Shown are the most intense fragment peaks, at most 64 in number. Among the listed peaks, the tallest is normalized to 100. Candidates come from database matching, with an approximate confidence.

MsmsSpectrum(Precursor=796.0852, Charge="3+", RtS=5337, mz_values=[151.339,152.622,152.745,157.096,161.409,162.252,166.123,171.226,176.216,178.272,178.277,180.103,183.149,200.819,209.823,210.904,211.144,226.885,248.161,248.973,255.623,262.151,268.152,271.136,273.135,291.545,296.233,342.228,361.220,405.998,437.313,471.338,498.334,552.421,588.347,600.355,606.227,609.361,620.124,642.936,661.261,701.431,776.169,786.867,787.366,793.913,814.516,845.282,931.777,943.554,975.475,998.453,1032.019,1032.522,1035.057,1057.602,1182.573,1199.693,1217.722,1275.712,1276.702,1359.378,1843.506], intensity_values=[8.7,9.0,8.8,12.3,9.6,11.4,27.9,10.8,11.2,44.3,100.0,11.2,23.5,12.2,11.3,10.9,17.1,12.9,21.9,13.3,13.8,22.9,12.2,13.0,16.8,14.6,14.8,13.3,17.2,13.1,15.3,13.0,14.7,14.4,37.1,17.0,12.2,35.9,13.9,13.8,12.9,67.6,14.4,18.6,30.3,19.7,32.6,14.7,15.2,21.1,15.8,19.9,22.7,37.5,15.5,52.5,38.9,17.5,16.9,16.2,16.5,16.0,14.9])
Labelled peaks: 262.15 [y2] | 273.14 [a2] | 361.22 [y3] | 588.35 [y5] | 701.43 [y6] | 786.87 [b14++] | 787.37 [b14++ M+1] | 814.52 [y7] | 943.55 [y8] | 998.45 [b9] | 1057.60 [y9] | 1182.57 [b11] | 1275.71 [y11]
Likeliest peptide: NWTVTHAGMIAFNELLNLVSR 0.99
Modifications: none
Chemical formula: C107H168N30O30S
Precursor error: +3.1 ppm
Intensity explained: 31%
Measured neutral mass: 2385.234 Da
Stretches of unproven order: N1-M9, N17-L18, S20-R21

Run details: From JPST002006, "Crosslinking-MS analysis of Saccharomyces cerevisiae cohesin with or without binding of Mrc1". The sample originates from Saccharomyces cerevisiae. The sample: material: purified proteins (cohesin, Tof1-Csm3, Chl1); treatment: with Mrc1; extract: size exclusion chromatography crosslink enrichment; fraction: SEC fraction 7. Proteolysis: trypsin. Measured on Orbitrap Fusion Lumos.